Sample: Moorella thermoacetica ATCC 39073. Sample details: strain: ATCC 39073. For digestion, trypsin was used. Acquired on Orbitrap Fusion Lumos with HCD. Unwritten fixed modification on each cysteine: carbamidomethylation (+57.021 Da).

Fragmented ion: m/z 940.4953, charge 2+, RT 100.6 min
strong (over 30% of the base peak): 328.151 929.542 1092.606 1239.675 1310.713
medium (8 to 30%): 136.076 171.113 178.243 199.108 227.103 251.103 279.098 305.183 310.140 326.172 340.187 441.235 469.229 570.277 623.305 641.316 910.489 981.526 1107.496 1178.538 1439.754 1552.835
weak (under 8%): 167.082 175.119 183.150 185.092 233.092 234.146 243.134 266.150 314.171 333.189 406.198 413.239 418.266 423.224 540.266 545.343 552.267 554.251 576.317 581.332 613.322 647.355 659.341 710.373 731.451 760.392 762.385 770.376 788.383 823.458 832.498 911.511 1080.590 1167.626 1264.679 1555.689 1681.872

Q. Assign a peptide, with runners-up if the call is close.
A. TPELEAFYPTSVLVTGR
Conf.: 0.99

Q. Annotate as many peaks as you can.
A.
imm(Y): 136.076
a2: 171.113
y1: 175.119
b2: 199.108
int(PE): 227.103
int(EL): 243.134
b3-H2O: 310.140
int(LEA): 314.171
b3: 328.151
y3: 333.189
int(PEL): 340.187
a4: 413.239
b4-H2O: 423.224
b4: 441.235
int(PELE): 469.229
int(PELEA): 540.266
y5: 545.343
b5-H2O: 552.267
b5: 570.277
a6: 613.322
b6-H2O: 623.305
b6: 641.316
a7: 760.392
b7-H2O: 770.376
b7: 788.383
y9: 929.542
y10: 1092.606
y11: 1239.675
y12: 1310.713
y13: 1439.754
y14: 1552.835
y15: 1681.872
Probable co-eluting peptide: YDVPIDLHADETDAPSVASLEYIASK, 3+, precursor 940.46. Ions: y2 234.146, b2 279.098, y3 305.183, y4 418.266, y5 581.332, y6 710.373, y7 823.458, y8 910.489, y9 981.526, y10 1080.590, y11 1167.626, y12 1264.679, b14 1555.689